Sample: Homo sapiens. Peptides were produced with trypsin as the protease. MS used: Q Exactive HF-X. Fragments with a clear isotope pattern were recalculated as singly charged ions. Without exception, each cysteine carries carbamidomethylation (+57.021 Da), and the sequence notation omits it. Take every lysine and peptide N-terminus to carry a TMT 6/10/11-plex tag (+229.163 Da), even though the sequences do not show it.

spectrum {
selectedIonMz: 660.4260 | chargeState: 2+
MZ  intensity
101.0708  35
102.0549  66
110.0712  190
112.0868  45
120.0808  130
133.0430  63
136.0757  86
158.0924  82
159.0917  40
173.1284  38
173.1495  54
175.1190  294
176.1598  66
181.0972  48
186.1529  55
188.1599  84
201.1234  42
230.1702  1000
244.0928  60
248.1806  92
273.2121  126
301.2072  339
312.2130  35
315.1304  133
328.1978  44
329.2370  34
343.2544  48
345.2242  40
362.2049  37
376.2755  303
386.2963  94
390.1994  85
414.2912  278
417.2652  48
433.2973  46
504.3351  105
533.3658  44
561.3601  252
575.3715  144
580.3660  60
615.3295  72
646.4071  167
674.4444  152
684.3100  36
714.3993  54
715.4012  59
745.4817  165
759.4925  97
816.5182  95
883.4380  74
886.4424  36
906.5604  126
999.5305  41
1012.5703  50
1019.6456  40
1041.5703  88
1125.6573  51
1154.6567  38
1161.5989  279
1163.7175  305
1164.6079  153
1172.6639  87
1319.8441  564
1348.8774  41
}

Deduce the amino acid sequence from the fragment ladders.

The 2+ precursor ion, m/z 660.4260, has neutral mass 1318.837 Da.

y series (read from the C-terminus; start 19.018, water plus a proton):
y1 376.2755: +357.2577 = K(+229.16)
y2 504.3351: +128.0596 = Q
y3 575.3715: +71.0364 = A
y4 646.4071: +71.0356 = A
y5 759.4925: +113.0854 = L/I
y6 906.5604: +147.0679 = F
y7 1019.6456: +113.0852 = L/I
MH+ - last y ion: 300.20 = A with the terminal +229.16

The b-ion series, read from the N-terminus, with a start of 1.007 (one proton):
b1 301.2072: +300.1999 = A with the terminal +229.16
b2 414.2912: +113.0840 = L/I
b3 561.3601: +147.0689 = F
b4 674.4444: +113.0843 = L/I
b5 745.4817: +71.0373 = A
b6 816.5182: +71.0365 = A
Gap from the last b ion to MH+ - H2O: 485.32 = a mass that would fit K(+229.16) + Q

The spectrum matches AIFLAAQK, whose calculated mass is 1318.838 Da. The steps do not tell L from I, so the letters chosen there are not shown by the ladders.

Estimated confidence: 0.99
Identified fragments: immonium Q = 101.0708, immonium F = 120.0808, cleaved tag = 230.1702, a1 = 273.2121, b1 = 301.2072, y1 = 376.2755, a2 = 386.2963, b2 = 414.2912, y2 = 504.3351, a3 = 533.3658, b3 = 561.3601, y3 = 575.3715, y4 = 646.4071, b4 = 674.4444, b5 = 745.4817, y5 = 759.4925, b6 = 816.5182, y6 = 906.5604, y7 = 1019.6456, p = 1319.8441